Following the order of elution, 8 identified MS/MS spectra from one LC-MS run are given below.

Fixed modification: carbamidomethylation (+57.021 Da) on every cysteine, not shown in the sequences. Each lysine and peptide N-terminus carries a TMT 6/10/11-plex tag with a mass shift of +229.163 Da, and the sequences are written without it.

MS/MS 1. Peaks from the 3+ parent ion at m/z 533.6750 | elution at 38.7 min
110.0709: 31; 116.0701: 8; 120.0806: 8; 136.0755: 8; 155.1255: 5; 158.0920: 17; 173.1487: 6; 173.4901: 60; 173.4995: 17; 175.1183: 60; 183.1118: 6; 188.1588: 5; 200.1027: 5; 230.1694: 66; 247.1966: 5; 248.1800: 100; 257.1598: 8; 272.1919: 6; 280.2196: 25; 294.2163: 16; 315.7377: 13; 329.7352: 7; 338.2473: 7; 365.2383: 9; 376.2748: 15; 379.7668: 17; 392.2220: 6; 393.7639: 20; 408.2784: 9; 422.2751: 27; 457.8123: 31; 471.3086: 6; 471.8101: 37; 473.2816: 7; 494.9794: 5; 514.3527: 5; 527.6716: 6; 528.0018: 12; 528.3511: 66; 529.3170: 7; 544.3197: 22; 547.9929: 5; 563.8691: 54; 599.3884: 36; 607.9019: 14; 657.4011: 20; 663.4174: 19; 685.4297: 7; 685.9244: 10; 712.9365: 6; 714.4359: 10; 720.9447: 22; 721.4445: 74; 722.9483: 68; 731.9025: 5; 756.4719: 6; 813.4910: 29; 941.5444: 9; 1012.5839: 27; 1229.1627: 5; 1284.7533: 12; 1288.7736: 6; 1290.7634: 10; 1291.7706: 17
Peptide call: KAQGVLAAQVR - confident, 99%
Modified residues: only the fixed ones; Precursor mass error: -0.1 ppm; Measured neutral mass: 1598.003 Da
Peak identities: 175.1183 y1 | 473.2816 y4 | 544.3197 y5 | 657.4011 y6 | 756.4719 y7 | 813.4910 y8 | 941.5444 y9 | 1012.5839 y10 | 294.2163 b1(2+) | 329.7352 b2(2+) | 393.7639 b3(2+) | 422.2751 b4(2+) | 471.8101 b5(2+) | 528.3511 b6(2+) | 563.8691 b7(2+) | 599.3884 b8(2+) | 663.4174 b9(2+) | 158.0920 y1-NH3 | 257.1598 y2-NH3 | 527.6716 parent-H2O(3+) | 528.0018 parent-NH3(3+) | 230.1694 tag ion

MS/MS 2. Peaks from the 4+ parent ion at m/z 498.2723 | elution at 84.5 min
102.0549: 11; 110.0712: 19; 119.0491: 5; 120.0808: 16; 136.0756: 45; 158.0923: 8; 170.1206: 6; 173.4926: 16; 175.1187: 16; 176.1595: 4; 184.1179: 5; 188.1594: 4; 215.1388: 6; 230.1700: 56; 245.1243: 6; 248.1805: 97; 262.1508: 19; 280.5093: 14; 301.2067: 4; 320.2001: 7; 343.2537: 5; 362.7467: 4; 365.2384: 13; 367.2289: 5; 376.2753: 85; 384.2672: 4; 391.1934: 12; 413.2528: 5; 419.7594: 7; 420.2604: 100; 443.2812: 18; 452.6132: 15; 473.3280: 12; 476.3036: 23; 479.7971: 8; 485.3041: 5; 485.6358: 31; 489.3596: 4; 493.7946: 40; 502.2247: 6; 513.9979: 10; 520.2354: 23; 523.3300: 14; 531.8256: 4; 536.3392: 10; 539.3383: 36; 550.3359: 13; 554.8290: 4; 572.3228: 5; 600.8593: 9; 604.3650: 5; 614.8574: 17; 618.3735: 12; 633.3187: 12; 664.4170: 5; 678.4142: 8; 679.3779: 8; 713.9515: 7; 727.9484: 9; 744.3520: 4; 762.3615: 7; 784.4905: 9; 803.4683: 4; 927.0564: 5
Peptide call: HKDFLEELEESR - confident, 99%
Modified residues: only the fixed ones; Precursor mass error: +1.4 ppm; Measured neutral mass: 1989.060 Da
Peak identities: 175.1187 y1 | 262.1508 y2 | 391.1934 y3 | 520.2354 y4 | 633.3187 y5 | 762.3615 y6 | 367.2289 b1 | 184.1179 b1(2+) | 362.7467 b2(2+) | 420.2604 b3(2+) | 280.5093 b3(3+) | 493.7946 b4(2+) | 550.3359 b5(2+) | 614.8574 b6(2+) | 679.3779 b7(2+) | 158.0923 y1-NH3 | 245.1243 y2-NH3 | 502.2247 y4-H2O | 744.3520 y6-H2O | 102.0549 imm. E | 110.0712 imm. H | 120.0808 imm. F | 230.1700 tag ion

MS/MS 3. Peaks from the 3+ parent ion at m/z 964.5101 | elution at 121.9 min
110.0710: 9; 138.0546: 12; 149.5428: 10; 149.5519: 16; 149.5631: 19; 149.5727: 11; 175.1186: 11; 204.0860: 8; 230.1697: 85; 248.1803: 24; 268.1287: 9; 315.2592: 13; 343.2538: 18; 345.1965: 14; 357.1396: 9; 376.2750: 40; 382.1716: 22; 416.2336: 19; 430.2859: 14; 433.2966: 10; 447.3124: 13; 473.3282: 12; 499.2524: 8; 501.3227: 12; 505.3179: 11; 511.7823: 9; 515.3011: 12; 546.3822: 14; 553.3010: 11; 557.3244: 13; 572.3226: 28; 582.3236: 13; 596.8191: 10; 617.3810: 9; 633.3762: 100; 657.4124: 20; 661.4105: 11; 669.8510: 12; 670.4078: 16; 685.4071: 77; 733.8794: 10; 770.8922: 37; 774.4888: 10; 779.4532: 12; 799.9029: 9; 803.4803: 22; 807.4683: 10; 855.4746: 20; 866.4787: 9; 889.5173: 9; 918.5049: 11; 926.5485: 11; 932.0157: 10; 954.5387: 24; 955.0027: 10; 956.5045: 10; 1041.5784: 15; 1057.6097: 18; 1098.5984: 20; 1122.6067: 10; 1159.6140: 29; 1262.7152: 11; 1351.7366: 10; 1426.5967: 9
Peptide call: AQQIHSQTSQQYPLYDLDLGK - probable, 90%
Modified residues: only the fixed ones; Precursor mass error: -5.0 ppm; Measured neutral mass: 2890.508 Da
Peak identities: 376.2750 y1 | 433.2966 y2 | 546.3822 y3 | 661.4105 y4 | 774.4888 y5 | 889.5173 y6 | 1262.7152 y9 | 557.3244 b3 | 670.4078 b4 | 807.4683 b5 | 511.7823 b7(2+) | 669.8510 b10(2+) | 733.8794 b11(2+) | 553.3010 b8-H2O(2+) | 596.8191 b9-H2O(2+) | 110.0710 imm. H | 230.1697 tag ion

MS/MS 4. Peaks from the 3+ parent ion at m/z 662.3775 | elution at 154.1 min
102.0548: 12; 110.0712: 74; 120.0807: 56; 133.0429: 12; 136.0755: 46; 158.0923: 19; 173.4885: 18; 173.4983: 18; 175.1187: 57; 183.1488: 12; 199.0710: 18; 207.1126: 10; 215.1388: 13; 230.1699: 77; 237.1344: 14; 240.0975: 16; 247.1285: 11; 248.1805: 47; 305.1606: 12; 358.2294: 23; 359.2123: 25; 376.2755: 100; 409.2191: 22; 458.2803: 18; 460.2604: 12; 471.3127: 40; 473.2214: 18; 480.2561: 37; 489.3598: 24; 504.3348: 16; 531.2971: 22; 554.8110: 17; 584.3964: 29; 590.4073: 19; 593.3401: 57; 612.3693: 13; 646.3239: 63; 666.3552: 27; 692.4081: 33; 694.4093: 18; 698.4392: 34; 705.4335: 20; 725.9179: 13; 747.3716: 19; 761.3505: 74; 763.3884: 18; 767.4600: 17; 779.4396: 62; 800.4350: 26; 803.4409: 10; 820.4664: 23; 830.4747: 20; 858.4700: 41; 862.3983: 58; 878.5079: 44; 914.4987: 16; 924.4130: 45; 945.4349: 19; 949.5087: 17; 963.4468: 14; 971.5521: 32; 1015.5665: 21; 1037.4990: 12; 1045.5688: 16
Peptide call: EVPRPLSTLPMFNVR - probable, 90%
Modified residues: only the fixed ones; Precursor mass error: -1.2 ppm; Measured neutral mass: 1984.111 Da
Peak identities: 175.1187 y1 | 763.3884 y6 | 359.2123 b1 | 458.2803 b2 | 725.9179 b11(2+) | 158.0923 y1-NH3 | 480.2561 y8-H2O(2+) | 694.4093 b4-NH3 | 102.0548 imm. E | 120.0807 imm. F | 230.1699 tag ion
Looks chimeric with: ETADTDTAEQVIASFR (3+), giving 409.2191 y3 | 460.2604 b2 | 531.2971 b3 | 593.3401 y5 | 646.3239 b4 | 692.4081 y6 | 747.3716 b5 | 820.4664 y7 | 862.3983 b6 | 949.5087 y8 | 963.4468 b7

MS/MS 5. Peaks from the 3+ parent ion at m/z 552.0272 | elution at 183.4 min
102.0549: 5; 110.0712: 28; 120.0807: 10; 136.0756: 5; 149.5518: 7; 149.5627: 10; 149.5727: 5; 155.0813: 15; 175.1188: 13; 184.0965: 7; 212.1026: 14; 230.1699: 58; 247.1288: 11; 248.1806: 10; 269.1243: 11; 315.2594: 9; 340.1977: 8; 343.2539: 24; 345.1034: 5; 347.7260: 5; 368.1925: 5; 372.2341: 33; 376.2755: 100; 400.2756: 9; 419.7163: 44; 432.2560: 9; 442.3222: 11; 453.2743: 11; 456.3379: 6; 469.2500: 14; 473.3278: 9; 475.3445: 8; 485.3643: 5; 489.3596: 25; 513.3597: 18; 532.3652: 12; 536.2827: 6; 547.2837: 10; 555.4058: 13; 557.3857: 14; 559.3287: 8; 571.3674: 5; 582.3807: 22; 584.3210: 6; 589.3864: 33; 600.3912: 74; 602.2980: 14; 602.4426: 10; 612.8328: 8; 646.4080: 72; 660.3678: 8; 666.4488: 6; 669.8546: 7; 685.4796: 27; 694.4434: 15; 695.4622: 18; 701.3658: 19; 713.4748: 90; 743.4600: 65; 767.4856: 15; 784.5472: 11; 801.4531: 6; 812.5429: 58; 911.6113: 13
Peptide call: LGLSLVVPGGGVK - confident, 99%
Modified residues: only the fixed ones; Precursor mass error: +0.2 ppm; Measured neutral mass: 1653.060 Da
Peak identities: 376.2755 y1 | 475.3445 y2 | 532.3652 y3 | 589.3864 y4 | 646.4080 y5 | 743.4600 y6 | 372.2341 y6(2+) | 343.2539 b1 | 400.2756 b2 | 513.3597 b3 | 600.3912 b4 | 713.4748 b5 | 812.5429 b6 | 911.6113 b7 | 582.3807 b4-H2O | 695.4622 b5-H2O | 315.2594 a1 | 485.3643 a3 | 685.4796 a5 | 784.5472 a6 | 155.0813 int PG | 212.1026 int PGG | 269.1243 int PGGG | 368.1925 int PGGGV | 230.1699 tag ion

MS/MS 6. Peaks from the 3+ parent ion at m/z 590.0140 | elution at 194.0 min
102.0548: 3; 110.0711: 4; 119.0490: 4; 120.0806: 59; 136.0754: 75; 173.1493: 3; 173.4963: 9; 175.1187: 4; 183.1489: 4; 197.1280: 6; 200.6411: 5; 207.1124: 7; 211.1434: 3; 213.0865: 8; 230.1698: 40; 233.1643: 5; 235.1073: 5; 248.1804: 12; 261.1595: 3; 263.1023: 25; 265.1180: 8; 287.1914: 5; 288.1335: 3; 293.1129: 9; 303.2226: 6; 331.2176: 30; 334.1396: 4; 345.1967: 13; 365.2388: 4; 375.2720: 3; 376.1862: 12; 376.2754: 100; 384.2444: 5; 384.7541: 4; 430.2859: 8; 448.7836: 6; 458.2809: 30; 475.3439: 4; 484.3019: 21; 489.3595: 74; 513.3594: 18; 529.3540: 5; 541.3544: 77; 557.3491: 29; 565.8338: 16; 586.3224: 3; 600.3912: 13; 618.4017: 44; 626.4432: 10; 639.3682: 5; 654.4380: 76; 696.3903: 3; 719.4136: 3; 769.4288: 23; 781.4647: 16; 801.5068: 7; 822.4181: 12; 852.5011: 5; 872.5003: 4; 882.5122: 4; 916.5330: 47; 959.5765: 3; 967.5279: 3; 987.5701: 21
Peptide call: TPILFDAYEIK - confident, 99%
Modified residues: only the fixed ones; Precursor mass error: -1.3 ppm; Measured neutral mass: 1767.020 Da
Peak identities: 376.2754 y1 | 489.3595 y2 | 618.4017 y3 | 781.4647 y4 | 852.5011 y5 | 967.5279 y6 | 719.4136 y10(2+) | 331.2176 b1 | 541.3544 b3 | 654.4380 b4 | 801.5068 b5 | 916.5330 b6 | 987.5701 b7 | 600.3912 y3-H2O | 303.2226 a1 | 513.3594 a3 | 626.4432 a4 | 959.5765 a7 | 183.1489 int PI-CO | 207.1124 int AY-CO | 211.1434 int PI | 233.1643 int LF-CO | 235.1073 int AY | 261.1595 int LF | 263.1023 int FD | 265.1180 int YE-CO | 293.1129 int YE | 334.1396 int FDA | 376.1862 int LFD | 586.3224 int PILFD | 102.0548 imm. E | 120.0806 imm. F | 136.0754 imm. Y | 230.1698 tag ion

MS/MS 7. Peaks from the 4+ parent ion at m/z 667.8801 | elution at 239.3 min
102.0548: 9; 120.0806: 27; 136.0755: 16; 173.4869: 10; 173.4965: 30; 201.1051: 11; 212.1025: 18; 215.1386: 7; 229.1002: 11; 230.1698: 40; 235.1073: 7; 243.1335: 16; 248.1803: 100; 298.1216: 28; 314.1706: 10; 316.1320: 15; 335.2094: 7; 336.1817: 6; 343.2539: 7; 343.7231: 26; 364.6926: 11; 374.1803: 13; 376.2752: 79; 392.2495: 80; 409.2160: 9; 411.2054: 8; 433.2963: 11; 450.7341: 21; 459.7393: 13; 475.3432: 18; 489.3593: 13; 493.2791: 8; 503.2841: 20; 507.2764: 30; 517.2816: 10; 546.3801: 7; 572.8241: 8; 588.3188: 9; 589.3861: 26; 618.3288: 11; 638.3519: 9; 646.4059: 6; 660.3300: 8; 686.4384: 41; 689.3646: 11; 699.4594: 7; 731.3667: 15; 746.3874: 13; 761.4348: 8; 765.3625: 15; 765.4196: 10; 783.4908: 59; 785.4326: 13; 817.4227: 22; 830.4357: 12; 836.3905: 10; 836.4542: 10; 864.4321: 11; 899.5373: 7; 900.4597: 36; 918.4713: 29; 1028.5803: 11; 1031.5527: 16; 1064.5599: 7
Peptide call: GTEATGATILEAIPMSIPPNVK - confident, 99%
Modified residues: only the fixed ones; Precursor mass error: -0.4 ppm; Source protein: Alpha-1-antitrypsin (SERPINA1, P50447); Protein positions: 371-392; Measured neutral mass: 2667.491 Da
Peak identities: 376.2752 y1 | 475.3432 y2 | 589.3861 y3 | 686.4384 y4 | 343.7231 y4(2+) | 783.4908 y5 | 392.2495 y5(2+) | 517.2816 b3 | 588.3188 b4 | 689.3646 b5 | 746.3874 b6 | 817.4227 b7 | 918.4713 b8 | 1031.5527 b9 | 335.2094 y4-NH3(2+) | 900.4597 b8-H2O | 201.1051 int PM-CO | 212.1025 int PN | 215.1386 int TI | 229.1002 int PM | 243.1335 int LE | 298.1216 int PMS-H2O | 314.1706 int LEA | 316.1320 int PMS | 102.0548 imm. E | 230.1698 tag ion

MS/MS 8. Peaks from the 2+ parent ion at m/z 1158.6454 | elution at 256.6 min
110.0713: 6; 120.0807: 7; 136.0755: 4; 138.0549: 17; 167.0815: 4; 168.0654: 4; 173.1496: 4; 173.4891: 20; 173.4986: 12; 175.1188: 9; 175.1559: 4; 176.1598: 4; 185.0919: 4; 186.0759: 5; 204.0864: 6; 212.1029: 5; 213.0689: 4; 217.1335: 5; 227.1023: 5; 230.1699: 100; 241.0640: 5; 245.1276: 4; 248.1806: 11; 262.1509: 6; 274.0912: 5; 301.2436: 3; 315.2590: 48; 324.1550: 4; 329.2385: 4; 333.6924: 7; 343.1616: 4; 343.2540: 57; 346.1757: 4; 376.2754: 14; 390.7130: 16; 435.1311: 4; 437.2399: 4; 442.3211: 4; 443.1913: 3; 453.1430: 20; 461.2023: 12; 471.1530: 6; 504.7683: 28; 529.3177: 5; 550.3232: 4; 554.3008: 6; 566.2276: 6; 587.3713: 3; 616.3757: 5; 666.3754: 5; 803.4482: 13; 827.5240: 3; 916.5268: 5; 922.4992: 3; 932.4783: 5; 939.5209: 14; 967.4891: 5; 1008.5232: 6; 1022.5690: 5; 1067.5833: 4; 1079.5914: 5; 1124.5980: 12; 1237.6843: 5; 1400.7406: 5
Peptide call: IPFTDIYIGGAPPEILQSR - confident, 99%
Modified residues: only the fixed ones; Precursor mass error: +1.5 ppm; Measured neutral mass: 2315.276 Da
Peak identities: 175.1188 y1 | 262.1509 y2 | 616.3757 y5 | 939.5209 y8 | 1067.5833 y10 | 1124.5980 y11 | 1237.6843 y12 | 1400.7406 y13 | 343.2540 b1 | 587.3713 b3 | 803.4482 b5 | 916.5268 b6 | 1079.5914 b7 | 245.1276 y2-NH3 | 922.4992 y8-NH3 | 554.3008 y11-NH3(2+) | 315.2590 a1 | 324.1550 int PPE | 346.1757 int PFT | 437.2399 int PPEI | 461.2023 int PFTD | 550.3232 int PPEIL | 120.0807 imm. F | 136.0755 imm. Y | 230.1699 tag ion

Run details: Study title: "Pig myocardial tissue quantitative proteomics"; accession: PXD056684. Organism(s): Sus scrofa domesticus. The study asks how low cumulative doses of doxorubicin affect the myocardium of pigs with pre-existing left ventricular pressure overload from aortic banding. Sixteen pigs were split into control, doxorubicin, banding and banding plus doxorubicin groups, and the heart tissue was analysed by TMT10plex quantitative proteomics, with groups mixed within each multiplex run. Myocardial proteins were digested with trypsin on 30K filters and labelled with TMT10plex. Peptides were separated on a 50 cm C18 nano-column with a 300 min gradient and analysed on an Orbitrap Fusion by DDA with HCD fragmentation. Sample details: strain: Large White; material: myocardial tissue. Cleaved with trypsin. Tandem mass spectra were obtained on Orbitrap Fusion by means of HCD fragmentation.